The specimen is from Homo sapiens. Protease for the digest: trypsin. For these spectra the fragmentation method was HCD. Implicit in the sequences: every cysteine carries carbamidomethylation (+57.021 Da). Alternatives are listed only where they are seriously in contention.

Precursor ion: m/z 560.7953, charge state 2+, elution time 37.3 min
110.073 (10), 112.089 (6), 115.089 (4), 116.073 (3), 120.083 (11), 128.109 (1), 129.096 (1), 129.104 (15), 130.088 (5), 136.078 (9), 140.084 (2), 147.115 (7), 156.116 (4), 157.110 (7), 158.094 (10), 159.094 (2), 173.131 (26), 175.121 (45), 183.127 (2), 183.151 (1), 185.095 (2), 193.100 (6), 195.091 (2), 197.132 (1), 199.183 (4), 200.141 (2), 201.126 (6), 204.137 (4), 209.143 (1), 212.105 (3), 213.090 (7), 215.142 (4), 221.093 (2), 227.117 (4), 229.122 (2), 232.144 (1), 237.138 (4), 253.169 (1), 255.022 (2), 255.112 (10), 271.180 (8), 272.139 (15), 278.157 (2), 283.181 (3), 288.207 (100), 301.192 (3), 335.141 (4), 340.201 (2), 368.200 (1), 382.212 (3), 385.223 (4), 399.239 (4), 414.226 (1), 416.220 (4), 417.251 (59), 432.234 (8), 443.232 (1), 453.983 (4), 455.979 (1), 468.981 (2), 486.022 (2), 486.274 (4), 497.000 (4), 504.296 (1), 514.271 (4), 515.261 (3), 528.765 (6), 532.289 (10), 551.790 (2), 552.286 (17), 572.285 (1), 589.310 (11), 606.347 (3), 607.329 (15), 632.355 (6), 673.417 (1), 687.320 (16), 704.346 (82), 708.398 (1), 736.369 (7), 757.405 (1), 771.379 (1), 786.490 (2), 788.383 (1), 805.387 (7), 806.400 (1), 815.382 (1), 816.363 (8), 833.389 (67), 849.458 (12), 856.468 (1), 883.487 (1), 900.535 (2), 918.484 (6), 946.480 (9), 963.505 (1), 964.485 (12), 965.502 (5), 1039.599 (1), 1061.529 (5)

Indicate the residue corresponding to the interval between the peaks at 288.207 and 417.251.
For a gap of 129.044, the match is glutamate (E), with residue mass 129.043.

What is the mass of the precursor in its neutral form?
That works out to 1119.576 Da: (m/z − 1.00728) × 2.

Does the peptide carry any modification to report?
Yes: deamidation on N6.

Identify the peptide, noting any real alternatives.
RDIFGN[Deamidated]EIR (very strong, 99%)

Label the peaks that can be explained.
112.09 (immonium R-NH3), 120.08 (immonium F), 157.11 (y1-H2O), 158.09 (y1-NH3), 175.12 (y1), 201.13 (int DI-CO), 229.12 (int DI), 255.11 (b2-NH3), 271.18 (y2-NH3), 272.14 (b2), 288.21 (y2), 368.20 (b3-NH3), 385.22 (b3), 399.24 (y3-H2O), 417.25 (y3), 504.30 (a4), 514.27 (y4-H2O), 532.29 (b4), 551.79 (precursor-H2O++), 552.29 (precursor-NH3++), 572.29 (b5-NH3), 687.32 (b6-NH3), 704.35 (b6), 736.37 (y6), 815.38 (b7-H2O), 816.36 (b7-NH3), 833.39 (b7), 849.46 (y7), 918.48 (a8), 946.48 (b8), 964.49 (y8)

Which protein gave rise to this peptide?
Tyrosine aminotransferase (TAT, P17735), residues 298 to 306.

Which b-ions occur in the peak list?
b2, b3, b4, b6, b7 and b8.